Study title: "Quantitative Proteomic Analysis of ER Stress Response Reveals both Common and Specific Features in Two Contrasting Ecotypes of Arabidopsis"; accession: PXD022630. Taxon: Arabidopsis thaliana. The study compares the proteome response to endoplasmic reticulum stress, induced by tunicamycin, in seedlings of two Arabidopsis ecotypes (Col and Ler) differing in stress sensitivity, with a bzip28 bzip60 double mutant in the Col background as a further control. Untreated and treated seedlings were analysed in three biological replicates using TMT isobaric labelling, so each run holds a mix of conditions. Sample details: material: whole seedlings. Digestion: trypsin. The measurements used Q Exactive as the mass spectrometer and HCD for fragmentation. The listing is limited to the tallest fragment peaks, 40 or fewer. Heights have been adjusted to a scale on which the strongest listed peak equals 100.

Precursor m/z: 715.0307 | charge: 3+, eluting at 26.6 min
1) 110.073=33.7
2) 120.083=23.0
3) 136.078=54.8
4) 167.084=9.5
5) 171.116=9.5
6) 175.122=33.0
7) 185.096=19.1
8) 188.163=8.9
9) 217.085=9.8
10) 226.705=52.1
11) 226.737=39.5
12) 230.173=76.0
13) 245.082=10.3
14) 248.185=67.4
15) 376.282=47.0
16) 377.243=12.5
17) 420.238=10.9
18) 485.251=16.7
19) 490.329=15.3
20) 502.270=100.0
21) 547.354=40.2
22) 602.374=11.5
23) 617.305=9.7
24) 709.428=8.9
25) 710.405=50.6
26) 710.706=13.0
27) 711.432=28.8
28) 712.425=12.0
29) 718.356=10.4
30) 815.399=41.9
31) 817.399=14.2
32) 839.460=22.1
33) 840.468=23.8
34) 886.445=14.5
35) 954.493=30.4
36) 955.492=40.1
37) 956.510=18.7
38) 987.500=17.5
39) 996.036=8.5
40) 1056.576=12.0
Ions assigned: 175.122 = y1, 502.270 = y4, 617.305 = y5, 718.356 = y6, 815.399 = y7, 886.445 = y8, 987.500 = y9, 377.243 = b1, 490.329 = b2, 547.354 = b3, 710.405 = b4, 839.460 = b5, 954.493 = b6, 485.251 = y4-NH3, 171.116 = LG internal, 217.085 = DT internal, 245.082 = ED internal, 120.083 = immonium F, 136.078 = immonium Y, 230.173 = whole tag, 840.468 = b5 M+1
Candidate sequences:
1. (tmt)-FLGYEDTTTAPTDPTER 99%
Theoretical neutral mass: 2142.0320 Da
Error: +17.8 ppm
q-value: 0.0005
Precursor neutral mass: 2142.070 Da